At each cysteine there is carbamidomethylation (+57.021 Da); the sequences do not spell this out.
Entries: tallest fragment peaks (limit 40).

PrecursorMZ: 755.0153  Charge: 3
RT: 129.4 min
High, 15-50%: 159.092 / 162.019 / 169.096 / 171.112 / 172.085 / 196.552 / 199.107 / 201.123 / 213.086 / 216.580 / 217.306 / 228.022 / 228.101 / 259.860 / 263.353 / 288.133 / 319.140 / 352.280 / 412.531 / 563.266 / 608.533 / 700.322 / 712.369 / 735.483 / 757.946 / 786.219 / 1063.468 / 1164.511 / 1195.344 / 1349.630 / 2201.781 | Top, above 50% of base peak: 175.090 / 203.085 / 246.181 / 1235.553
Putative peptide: AMAPTWEQLATSFEHSDDVK (0.90)
Molecular formula: C99H147N25O34S
Monoisotopic mass: 2262.0263 Da
Precursor mass error: -1.0 ppm
Cleavages seen: 7 of 19
Source protein: protein disulfide-isomerase (TXNDC5, A0A671VRA8)
Residues: 225-244
Labelled peaks: imm(W) at 159.092; internal AP at 169.096; internal PT-CO at 171.112; a(2) at 175.090; internal PT at 199.107; b(2) at 203.085; y(2) at 246.181; internal TW at 288.133; y(5) at 563.266; y(6) at 700.322; y(9) at 1063.468; y(10) at 1164.511; y(11) at 1235.553

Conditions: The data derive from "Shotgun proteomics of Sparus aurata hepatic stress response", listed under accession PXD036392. This one is from Sparus aurata. The sample: material: liver; trial: overcrowding; time: 54 days. Enzyme: trypsin. The instrument in this experiment was Q Exactive.